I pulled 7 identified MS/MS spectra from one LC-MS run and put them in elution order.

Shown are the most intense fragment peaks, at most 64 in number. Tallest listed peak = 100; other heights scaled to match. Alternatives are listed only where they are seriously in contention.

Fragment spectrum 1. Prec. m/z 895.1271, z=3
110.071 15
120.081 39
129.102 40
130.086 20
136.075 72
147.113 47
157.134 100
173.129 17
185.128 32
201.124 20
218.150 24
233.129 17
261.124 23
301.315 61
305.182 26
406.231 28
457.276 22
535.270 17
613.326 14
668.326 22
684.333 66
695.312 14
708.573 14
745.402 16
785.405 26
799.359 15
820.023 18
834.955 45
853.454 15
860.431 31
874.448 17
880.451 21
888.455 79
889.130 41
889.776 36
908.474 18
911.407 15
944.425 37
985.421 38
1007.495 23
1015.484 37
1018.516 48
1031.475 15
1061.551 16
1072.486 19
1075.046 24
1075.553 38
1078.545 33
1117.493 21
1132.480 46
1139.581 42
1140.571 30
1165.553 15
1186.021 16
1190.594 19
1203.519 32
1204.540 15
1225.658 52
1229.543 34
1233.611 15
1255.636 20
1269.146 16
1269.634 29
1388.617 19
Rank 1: TVESRQAQDLARSYGIPYIETSAK
Match confidence: 0.90
Other candidates: none found
Mods: none
Theoretical neutral mass: 2682.3613 Da
Share of listed intensity explained: 44%
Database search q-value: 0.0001
Source protein: GTPase HRas (Hras, Q61411)
Peaks accounted for:
y1	147.113
y2	218.150
y3	305.182
y4	406.231
y5	535.270
y8	908.474
y15^2	834.955
y21^3	785.405
b2	201.124
b9	1015.484
b16^2	888.455
b18^2	1018.516
b19^2	1075.046
b20^2	1139.581
b22^2	1233.611
b23^2	1269.146
y1-H2O	129.102
y1-NH3	130.086
y10-NH3	1061.551
b6-NH3	684.333
a2	173.129
precursor-H2O^3	889.130
immonium Y	136.075
b19^2 isotope	1075.553
Likely interfering peptide: FNRDLVDFASTSQAFGEDPSSHEK, 3+, precursor 895.41. Ions: b6 745.402, y7 799.359, b7 860.431, y9 985.421, b8 1007.495

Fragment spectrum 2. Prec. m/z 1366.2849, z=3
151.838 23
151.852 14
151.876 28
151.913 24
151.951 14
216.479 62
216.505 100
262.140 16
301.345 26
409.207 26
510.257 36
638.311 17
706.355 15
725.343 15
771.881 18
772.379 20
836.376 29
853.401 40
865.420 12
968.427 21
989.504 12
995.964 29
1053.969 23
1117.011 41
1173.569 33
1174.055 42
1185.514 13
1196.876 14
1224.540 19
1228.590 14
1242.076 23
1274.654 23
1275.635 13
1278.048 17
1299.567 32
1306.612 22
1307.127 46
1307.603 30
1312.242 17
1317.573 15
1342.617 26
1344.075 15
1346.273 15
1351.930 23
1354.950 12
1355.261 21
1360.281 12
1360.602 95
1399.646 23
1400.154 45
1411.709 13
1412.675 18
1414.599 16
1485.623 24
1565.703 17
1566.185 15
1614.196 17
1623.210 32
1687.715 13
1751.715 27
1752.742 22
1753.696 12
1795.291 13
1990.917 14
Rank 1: TGTLTQNRMTVAHMWFDNQIHEADTTEDQSGATFDK
Match confidence: 0.90
Other candidates: none found
Mods: none
Theoretical neutral mass: 4095.8327 Da
Share of listed intensity explained: 50%
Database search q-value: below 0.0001
Source protein: Sodium/potassium-transporting ATPase subunit alpha-2 (Atp1a2, Q6PIE5)
Peaks accounted for:
y2	262.140
y3	409.207
y4	510.257
y6	638.311
y7	725.343
y8	853.401
y9	968.427
y12	1299.567
y13	1414.599
y14	1485.623
y16	1751.715
y19^2	1053.969
y22^2	1278.048
b12	1274.654
b13	1411.709
b13^2	706.355
b14^2	771.881
b17	1990.917
b17^2	995.964
b19^2	1117.011
b20^2	1173.569
b21^2	1242.076
b22^2	1306.612
b24^2	1399.646
y8-NH3	836.376
b28-NH3^2	1614.196
precursor-H2O^3	1360.281
precursor-NH3^3	1360.602
b14^2 isotope	772.379
b24^2 isotope	1400.154

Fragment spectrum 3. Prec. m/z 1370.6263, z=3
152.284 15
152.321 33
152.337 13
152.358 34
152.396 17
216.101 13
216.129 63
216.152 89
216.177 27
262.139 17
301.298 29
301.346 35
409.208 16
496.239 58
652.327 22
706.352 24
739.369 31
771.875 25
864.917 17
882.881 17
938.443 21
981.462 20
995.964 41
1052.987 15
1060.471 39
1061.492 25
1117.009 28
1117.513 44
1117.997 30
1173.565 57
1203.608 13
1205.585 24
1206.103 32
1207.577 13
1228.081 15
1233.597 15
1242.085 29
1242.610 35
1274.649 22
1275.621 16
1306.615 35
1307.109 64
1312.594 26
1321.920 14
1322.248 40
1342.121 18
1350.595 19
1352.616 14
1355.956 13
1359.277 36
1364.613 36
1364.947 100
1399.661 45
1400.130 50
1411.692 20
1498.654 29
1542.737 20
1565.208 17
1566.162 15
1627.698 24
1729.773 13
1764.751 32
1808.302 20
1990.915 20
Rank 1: TGTLTQNRMTVAHMWFDNQIHEADTTENQSGVSFDK
Match confidence: 0.99
Other candidates: none found
Mods: none
Theoretical neutral mass: 4108.8643 Da
Share of listed intensity explained: 56%
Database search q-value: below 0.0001
Source protein: Sodium/potassium-transporting ATPase subunit alpha-1 (Atp1a1, Q8VDN2)
Peaks accounted for:
y2	262.139
y3	409.208
y4	496.239
y6	652.327
y7	739.369
y9	981.462
y12	1312.594
y14	1498.654
y15	1627.698
y16	1764.751
y16^2	882.881
y19^2	1060.471
y20^2	1117.997
b11	1203.608
b12	1274.649
b13	1411.692
b13^2	706.352
b14	1542.737
b14^2	771.875
b15^2	864.917
b16^2	938.443
b17	1990.915
b17^2	995.964
b18^2	1052.987
b19^2	1117.009
b20^2	1173.565
b21^2	1242.085
b22^2	1306.615
b23^2	1342.121
b27^2	1565.208
b30^2	1729.773
precursor-H2O^3	1364.613
precursor-NH3^3	1364.947
b19^2 isotope	1117.513
b22^2 isotope	1307.109

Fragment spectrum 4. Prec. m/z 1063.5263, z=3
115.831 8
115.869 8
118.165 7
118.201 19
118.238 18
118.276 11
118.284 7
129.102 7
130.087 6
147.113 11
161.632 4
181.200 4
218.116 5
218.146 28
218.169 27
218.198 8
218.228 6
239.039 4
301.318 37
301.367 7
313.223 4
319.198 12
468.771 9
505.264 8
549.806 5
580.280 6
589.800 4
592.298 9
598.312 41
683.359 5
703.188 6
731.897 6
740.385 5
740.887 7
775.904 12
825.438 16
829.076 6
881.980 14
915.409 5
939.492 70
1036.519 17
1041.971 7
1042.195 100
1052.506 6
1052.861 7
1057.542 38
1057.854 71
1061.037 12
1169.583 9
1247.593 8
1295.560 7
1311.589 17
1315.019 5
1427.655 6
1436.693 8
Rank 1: KPRPTRAEGSDVANAVLDGADCIM(ox)LSGETAK
Match confidence: 0.90
Other candidates: none found
Mods: oxidation on M24
Theoretical neutral mass: 3187.5602 Da
Share of listed intensity explained: 59%
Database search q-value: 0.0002
Source protein: Pyruvate kinase PKM (Pkm, P52480)
Peaks accounted for:
y1	147.113
y2	218.146
y3	319.198
y5	505.264
y6	592.298
y13	1311.589
b8^2	468.771
b11^2	598.312
b13^2	683.359
b14^2	740.385
b15^2	775.904
b16^2	825.438
b17^2	881.980
b18^2	939.492
b21^2	1061.037
y1-H2O	129.102
y1-NH3	130.087
y13-CH4SO	1247.593
b11-NH3^2	589.800
precursor-CH4SO^3	1042.195
precursor-NH3^3	1057.854
b14^2 isotope	740.887

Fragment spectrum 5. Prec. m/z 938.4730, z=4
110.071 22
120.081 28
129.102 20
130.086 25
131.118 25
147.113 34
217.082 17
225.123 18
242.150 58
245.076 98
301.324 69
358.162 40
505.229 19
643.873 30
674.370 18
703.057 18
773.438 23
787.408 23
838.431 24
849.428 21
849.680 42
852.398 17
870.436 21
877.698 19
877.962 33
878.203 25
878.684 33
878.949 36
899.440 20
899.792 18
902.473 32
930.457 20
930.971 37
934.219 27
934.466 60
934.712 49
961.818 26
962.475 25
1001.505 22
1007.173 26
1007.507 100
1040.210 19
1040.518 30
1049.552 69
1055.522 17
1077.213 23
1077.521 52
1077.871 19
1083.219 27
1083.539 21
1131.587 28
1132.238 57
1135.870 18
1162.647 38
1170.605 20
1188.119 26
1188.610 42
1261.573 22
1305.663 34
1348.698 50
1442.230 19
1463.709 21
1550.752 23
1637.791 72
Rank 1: DEIFQVHWSPHNETILASSGTDRRLNVWDLSK
Match confidence: 0.90
Other candidates: none found
Mods: none
Theoretical neutral mass: 3749.8550 Da
Share of listed intensity explained: 32%
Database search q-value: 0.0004
Source protein: Histone-binding protein RBBP7 (Rbbp7, Q60973)
Peaks accounted for:
y1	147.113
y10^2	643.873
y21^2	1188.119
y23^3	870.436
y24^2	1348.698
y26^3	1007.173
y27^3	1040.210
b2	245.076
b3	358.162
b4	505.229
y1-H2O	129.102
y1-NH3	130.086
b7-NH3	852.398
a2	217.082
precursor-NH3^4	934.219
immonium H	110.071
immonium F	120.081
precursor-NH3^4 isotope	934.466
precursor-NH3^4 2nd isotope	934.712
y21^2 isotope	1188.610

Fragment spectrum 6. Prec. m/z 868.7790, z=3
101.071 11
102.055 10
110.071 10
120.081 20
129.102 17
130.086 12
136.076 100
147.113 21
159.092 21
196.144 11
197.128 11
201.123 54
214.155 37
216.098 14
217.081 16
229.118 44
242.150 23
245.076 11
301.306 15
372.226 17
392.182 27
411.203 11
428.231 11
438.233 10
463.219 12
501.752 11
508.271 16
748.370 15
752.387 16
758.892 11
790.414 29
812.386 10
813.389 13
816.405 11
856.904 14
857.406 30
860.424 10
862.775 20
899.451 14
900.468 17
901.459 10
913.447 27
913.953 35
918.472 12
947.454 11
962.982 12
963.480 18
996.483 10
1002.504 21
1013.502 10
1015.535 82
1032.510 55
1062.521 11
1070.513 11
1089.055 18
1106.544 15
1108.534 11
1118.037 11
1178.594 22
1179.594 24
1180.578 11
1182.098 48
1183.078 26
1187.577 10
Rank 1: QIWLGLFDDRSSAIPDFRDPQK
Match confidence: 0.90
Other candidates: none found
Mods: none
Theoretical neutral mass: 2603.3132 Da
Share of listed intensity explained: 36%
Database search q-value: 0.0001
Source protein: Arf-GAP domain and FG repeat-containing protein 1 (Agfg1, Q8K2K6)
Peaks accounted for:
y1	147.113
y3	372.226
y6	790.414
y8	1002.504
y8^2	501.752
y13^2	758.892
y14^2	816.405
y16^2	947.454
y18^2	1032.510
y19^2	1089.055
y20^2	1182.098
b2	242.150
b3	428.231
y1-H2O	129.102
y1-NH3	130.086
b3-NH3	411.203
b9-H2O	1070.513
b16-NH3^2	899.451
b19-NH3^2	1108.534
a1	101.071
a2	214.155
precursor-H2O^3	862.775
immonium F	120.081
immonium W	159.092
Likely interfering peptide: DLYANTVLSGGTTMYPGIADRMQK, 3+, precursor 868.10. Ions: b2 229.118, b3 392.182, b4 463.219, y9 1015.535, y10 1178.594

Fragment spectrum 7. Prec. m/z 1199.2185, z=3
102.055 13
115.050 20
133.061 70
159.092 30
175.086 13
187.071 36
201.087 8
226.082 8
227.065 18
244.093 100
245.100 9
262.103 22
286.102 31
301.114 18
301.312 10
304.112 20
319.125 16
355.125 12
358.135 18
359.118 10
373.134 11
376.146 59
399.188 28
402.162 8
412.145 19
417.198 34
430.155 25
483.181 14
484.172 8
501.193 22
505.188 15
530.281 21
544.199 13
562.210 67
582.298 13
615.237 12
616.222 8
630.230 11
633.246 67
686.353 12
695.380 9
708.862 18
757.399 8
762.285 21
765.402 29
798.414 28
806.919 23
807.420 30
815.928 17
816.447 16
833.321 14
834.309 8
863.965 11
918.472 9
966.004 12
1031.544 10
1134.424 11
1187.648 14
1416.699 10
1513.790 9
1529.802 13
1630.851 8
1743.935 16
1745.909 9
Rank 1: DSTLIM(ox)QLLRDNLTLWTSDTQGDEAEAGEGGEN
Match confidence: 0.99
Other candidates: none found
Mods: oxidation on M6
Theoretical neutral mass: 3594.6268 Da
Share of listed intensity explained: 79%
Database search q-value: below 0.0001
Source protein: 14-3-3 protein zeta/delta (Ywhaz, P63101)
Peaks accounted for:
y1	133.061
y2	262.103
y3	319.125
y4	376.146
y5	505.188
y6	562.210
y7	633.246
y8	762.285
y9	833.321
y12	1134.424
b3	304.112
b4	417.198
b5	530.281
b8	918.472
b9	1031.544
b10	1187.648
b12	1416.699
b12^2	708.862
b13	1529.802
b13^2	765.402
b14	1630.851
b14^2	815.928
b15	1743.935
y1-H2O	115.050
y2-H2O	244.093
y3-H2O	301.114
y4-H2O	358.135
y4-NH3	359.118
y6-H2O	544.199
y7-H2O	615.237
y7-NH3	616.222
b3-H2O	286.102
b4-H2O	399.188
b14-H2O^2	806.919
b14-NH3^2	807.420
b15-NH3^2	863.965
int GE	187.071
int EA	201.087
int GDEA	373.134
int DTQG	402.162
int QGDE	430.155
immonium E	102.055
immonium W	159.092

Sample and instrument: Source species: Mus musculus. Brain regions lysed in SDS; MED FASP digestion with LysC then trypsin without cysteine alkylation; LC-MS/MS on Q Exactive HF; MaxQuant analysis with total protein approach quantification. Conditions of this sample: strain: C57BL/10J; extract: SDS lysate, MED FASP LysC and trypsin digest. Protease: trypsin. For these measurements the instrument was Q Exactive HF and fragmentation was done by HCD.